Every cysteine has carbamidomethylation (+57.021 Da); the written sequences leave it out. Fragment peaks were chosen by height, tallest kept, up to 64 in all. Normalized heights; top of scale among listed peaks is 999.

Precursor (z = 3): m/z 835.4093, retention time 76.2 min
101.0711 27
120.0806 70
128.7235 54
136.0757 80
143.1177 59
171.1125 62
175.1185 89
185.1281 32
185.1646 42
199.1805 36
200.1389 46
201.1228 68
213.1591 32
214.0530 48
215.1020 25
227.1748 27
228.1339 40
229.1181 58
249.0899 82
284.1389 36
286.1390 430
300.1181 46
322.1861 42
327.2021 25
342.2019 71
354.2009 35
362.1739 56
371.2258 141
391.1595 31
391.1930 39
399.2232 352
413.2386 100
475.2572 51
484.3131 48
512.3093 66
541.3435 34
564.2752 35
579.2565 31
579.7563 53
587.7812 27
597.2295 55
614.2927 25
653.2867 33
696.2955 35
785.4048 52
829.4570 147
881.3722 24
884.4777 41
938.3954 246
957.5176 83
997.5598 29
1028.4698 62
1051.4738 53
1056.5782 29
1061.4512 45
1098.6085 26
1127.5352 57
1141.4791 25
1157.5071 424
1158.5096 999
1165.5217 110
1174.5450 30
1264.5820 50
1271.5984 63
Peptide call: TM(ox)IIYFDQVLVNIGNNFDSER (99%)
Molecular formula: C111H170N28O36S | Precursor error: +0.3 ppm | Share of listed intensity explained: 22% | Bonds covered: 13 of 20 | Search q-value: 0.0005 | Protein's organism: Sus scrofa | Precursor neutral mass: 2503.206 Da | Residues the ladder does not order: T1-M2, Y5-Q8, F17-D18, S19-E20
Fragment assignments:
* 101.0711 = Q immonium
* 120.0806 = F immonium
* 136.0757 = Y immonium
* 175.1185 = y1
* 249.0899 = b2
* 327.2021 = LVN internal
* 362.1739 = b3
* 391.1595 = FDQ internal
* 391.1930 = y3
* 475.2572 = b4
* 653.2867 = y5
* 881.3722 = y7
* 938.3954 = y8
* 1028.4698 = b8
* 1051.4738 = y9
* 1127.5352 = b9
* 1165.5217 = y10
* 1264.5820 = y11

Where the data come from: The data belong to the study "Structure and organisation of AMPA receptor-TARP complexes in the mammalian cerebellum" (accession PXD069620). The sample was sourced from Sus scrofa domesticus. The sample: material: cerebellar synaptosome AMPA receptor complexes; treatment: GluA4 nanobody (Nb74) pull-down. enzyme=trypsin. Peptides were fragmented with HCD and the spectra were recorded on Q Exactive Plus.